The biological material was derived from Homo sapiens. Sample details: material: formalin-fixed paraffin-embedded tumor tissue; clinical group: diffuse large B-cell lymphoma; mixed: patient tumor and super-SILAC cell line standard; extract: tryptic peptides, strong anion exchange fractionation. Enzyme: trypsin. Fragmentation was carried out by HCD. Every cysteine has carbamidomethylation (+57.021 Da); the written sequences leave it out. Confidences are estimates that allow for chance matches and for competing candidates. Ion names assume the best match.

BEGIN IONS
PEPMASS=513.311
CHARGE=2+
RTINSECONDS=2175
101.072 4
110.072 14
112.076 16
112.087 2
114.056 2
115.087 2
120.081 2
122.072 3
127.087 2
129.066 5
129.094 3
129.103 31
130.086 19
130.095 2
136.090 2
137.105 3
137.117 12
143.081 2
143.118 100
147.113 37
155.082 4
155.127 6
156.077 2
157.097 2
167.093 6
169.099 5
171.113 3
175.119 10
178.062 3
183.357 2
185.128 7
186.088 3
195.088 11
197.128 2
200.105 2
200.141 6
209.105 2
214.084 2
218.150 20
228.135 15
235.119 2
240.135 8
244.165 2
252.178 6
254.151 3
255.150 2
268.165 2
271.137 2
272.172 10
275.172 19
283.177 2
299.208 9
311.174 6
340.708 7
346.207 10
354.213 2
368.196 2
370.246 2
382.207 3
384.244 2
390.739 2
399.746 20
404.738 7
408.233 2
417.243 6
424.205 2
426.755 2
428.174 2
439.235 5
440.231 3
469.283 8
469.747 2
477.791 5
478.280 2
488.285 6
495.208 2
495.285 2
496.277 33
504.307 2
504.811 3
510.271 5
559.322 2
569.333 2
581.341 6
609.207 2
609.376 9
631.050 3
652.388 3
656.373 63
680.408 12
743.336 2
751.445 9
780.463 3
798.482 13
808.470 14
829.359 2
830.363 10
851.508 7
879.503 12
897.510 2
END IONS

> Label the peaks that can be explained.
147.113 y1, 218.150 y2, 275.172 y3, 346.207 y4, 417.243 y5, 488.285 y6, 559.322 y7, 656.373 y8, 114.056 b1, 370.246 b3, 609.376 b6, 680.408 b7, 340.708 b7^2+, 751.445 b8, 808.470 b9, 404.738 b9^2+, 879.503 b10, 129.103 y1-18, 130.086 y1-17, 200.141 y2-18, 851.508 a10, 504.307 precursor-18^2+, 200.105 int. AAG, 240.135 int. PAA, 311.174 int. PAAA, 382.207 int. PAAAA

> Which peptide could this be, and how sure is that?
{"(+42.01)-AKKPAAAAGAK": "almost certain"}

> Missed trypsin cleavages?
1, on the C-terminal side of K2.

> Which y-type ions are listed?
y1, y2, y3, y4, y5, y6, y7 and y8.

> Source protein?
Histone H1.4 (H1-4, P10412), residues 158 to 168.

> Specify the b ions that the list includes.
b1, b3, b6, b7, b8, b9 and b10.